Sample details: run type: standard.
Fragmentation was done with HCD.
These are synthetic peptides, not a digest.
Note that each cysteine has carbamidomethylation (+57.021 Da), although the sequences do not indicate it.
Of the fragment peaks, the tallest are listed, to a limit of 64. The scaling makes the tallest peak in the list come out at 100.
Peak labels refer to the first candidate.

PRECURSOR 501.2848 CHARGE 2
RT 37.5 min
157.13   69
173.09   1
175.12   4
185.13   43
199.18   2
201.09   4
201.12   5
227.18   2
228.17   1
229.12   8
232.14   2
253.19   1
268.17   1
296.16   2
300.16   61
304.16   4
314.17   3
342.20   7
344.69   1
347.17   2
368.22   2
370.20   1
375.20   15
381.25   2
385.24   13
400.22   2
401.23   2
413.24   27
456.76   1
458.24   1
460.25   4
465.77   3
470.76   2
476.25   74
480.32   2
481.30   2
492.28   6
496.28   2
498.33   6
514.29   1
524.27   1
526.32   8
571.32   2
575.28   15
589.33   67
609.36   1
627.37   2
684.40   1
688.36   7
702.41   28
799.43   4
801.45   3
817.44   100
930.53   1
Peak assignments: y1 +R at 175.12, y2 +E at 304.16, y3 +A at 375.20, y4 +T at 476.25, y5 +L at 589.33, y6 +L at 702.41, y7 +D at 817.44, y8 +L at 930.53, y8²⁺ at 465.77, b2 +AL at 185.13, b3 +D at 300.16, b4 +L at 413.24, b5 +L at 526.32, b6 +T at 627.37, y4-H2O at 458.24, y5-H2O at 571.32, y6-H2O at 684.40, y7-H2O at 799.43, y7-H2O²⁺ at 400.22, y8-H2O²⁺ at 456.76, b6-H2O at 609.36, a2 at 157.13, a4 at 385.24, a5 at 498.33, p-H2O²⁺ at 492.28, internal-TA at 173.09, internal-LL-CO at 199.18, internal-AE at 201.09, internal-LD-CO at 201.12, internal-LL at 227.18, internal-LD at 229.12, internal-LDL at 342.20
Match: ALDLLTAER [secure]
Molecular formula: C43H76N12O15 | Bond coverage: 8 of 8 | Residues the ladder does not order: none